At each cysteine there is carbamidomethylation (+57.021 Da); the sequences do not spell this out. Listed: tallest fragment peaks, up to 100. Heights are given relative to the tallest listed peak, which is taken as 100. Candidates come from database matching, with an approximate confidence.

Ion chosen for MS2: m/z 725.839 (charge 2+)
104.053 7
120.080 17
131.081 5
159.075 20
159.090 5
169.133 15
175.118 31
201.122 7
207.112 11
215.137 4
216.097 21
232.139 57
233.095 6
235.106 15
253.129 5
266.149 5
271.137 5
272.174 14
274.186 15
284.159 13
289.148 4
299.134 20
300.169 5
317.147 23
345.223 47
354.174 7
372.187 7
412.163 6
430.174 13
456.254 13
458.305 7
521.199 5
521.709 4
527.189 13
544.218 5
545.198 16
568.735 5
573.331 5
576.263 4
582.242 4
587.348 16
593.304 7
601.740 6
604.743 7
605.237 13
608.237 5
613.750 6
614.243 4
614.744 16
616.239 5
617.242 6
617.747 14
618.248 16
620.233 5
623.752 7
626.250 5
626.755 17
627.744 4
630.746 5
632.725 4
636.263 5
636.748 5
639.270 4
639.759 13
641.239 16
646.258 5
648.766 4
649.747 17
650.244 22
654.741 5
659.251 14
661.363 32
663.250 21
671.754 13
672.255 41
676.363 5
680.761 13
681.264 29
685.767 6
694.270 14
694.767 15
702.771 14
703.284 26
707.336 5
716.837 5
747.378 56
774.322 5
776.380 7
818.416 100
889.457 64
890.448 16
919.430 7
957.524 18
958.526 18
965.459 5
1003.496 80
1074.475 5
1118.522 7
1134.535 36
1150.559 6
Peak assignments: 104.053 -> M immonium, 131.081 -> a2, 159.075 -> b2, 175.118 -> y1, 216.097 -> b3, 232.139 -> y2, 233.095 -> internal-TM, 289.148 -> a4, 299.134 -> b4-H2O, 317.147 -> b4, 345.223 -> y3, 430.174 -> b5-H2O, 458.305 -> y4, 544.218 -> b6-H2O, 545.198 -> b6-NH3, 587.348 -> y5, 616.239 -> b7-NH3, 716.837 -> p-H2O^2, 747.378 -> y6, 818.416 -> y7, 889.457 -> y8, 1003.496 -> y9, 1134.535 -> y10
ID: TGGTMNAACELLGR
Confidence: 99%
Bond coverage: 12 of 13
Protein match: Adenine phosphoribosyltransferase (APRT, P07741)
Neutral mass: 1449.663 Da
Order not fixed by the main ion series: T1-G2

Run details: Sample species: Homo sapiens. The sample: material: colorectal tissue, microdissected cells (FFPE); clinical group: cancer. Precursor fragmentation: HCD.